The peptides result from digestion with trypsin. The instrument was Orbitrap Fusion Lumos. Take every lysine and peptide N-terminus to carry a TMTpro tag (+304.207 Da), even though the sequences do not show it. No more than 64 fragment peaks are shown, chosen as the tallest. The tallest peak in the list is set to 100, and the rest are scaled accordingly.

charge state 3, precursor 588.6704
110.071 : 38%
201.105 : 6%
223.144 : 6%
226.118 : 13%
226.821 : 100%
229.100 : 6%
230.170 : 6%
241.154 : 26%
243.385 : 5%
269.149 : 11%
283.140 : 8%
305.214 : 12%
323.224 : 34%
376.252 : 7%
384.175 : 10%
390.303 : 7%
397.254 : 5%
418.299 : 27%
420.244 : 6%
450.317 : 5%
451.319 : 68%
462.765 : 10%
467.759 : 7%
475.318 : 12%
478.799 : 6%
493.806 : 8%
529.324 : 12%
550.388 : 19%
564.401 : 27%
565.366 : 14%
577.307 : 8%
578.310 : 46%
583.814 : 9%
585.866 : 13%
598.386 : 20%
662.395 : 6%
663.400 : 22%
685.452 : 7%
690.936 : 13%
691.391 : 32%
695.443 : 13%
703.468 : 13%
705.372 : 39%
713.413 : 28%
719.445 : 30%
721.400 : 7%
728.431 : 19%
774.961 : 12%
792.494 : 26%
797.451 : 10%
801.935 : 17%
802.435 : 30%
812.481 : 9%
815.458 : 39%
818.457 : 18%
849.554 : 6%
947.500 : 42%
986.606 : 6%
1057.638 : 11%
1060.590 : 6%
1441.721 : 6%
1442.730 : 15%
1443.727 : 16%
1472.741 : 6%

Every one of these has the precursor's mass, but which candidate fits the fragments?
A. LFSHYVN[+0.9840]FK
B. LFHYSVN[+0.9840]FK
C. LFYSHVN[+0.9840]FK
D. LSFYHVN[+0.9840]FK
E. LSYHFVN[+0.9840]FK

LFYSHVN[+0.9840]FK, listed as C. Series b and y, matched ions: 7 for A, 7 for B, 9 for C, 7 for D and 6 for E.

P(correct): 0.99
Annotation:
451.319: y1
815.458: b4
110.071: immonium H
713.413: y3
418.299: b1
598.386: y2
728.431: b3
565.366: b2
305.214: cleaved tag
797.451: b4-H2O
812.481: y4
583.814: b7^2+
467.759: b5-H2O^2+
390.303: a1